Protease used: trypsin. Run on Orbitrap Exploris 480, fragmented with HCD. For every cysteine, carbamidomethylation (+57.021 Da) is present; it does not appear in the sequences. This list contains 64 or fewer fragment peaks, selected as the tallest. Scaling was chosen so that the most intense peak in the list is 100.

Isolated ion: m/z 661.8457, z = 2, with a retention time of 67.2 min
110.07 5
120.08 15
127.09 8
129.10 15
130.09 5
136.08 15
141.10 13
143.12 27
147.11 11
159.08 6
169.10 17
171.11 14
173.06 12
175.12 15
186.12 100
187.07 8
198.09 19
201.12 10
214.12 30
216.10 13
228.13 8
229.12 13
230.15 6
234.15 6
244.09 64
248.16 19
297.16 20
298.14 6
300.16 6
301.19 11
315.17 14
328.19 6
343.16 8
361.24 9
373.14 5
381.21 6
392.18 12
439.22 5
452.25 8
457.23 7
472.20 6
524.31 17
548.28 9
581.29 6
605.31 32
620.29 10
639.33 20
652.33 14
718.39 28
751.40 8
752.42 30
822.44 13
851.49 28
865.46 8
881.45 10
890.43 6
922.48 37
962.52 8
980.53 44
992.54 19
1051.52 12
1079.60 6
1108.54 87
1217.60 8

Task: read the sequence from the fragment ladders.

The 2+ precursor at m/z 661.8457 corresponds to a neutral mass of 1321.677 Da.

The y-ion series, read from the C-terminus, with a start of 19.018 (water plus a proton):
y1 147.11: +128.09 = K
y2 248.16: +101.05 = T
y3 361.24: +113.08 = L/I
y4 524.31: +163.07 = Y
y5 639.33: +115.02 = D
y6 752.42: +113.09 = L/I
y7 851.49: +99.07 = V
y8 980.53: +129.04 = E
y9 1079.60: +99.07 = V
MH+ exceeds the last y ion by 243.08, corresponding to possibly D + Q, or E + N, or G + W

b series, read from the N-terminus, starting from a proton (1.007):
b2 173.06: +172.05 = possibly D + G
b3 244.09: +71.03 = A
b4 343.16: +99.07 = V
b5 472.20: +129.04 = E

Putting the steps together: [172.05]AVEVLDYLTK. This is not a full sequence. L stands for leucine or isoleucine, which have the same mass.

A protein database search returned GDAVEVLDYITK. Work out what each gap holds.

172.05 Da is GD, whose residues add up to 172.048.
Its calculated mass is 1321.677 Da, and the precursor gives 1321.677.

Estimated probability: 0.99
Assigned peaks: b3 (244.09) | y8 (980.53) | y6 (752.42) | y7 (851.49) | y5 (639.33) | y2 (248.16) | y4 (524.31) | imm Y (136.08) | y1-H2O (129.10) | a4 (315.17) | a3 (216.10) | int. LDY (392.18) | b2 (173.06) | y1 (147.11) | y3 (361.24) | y8-H2O (962.52) | b4 (343.16) | int. EVLD (457.23) | int. AVE (300.16) | b5 (472.20) | y2-H2O (230.15) | int. VEV (328.19) | y9 (1079.60) | y1-NH3 (130.09)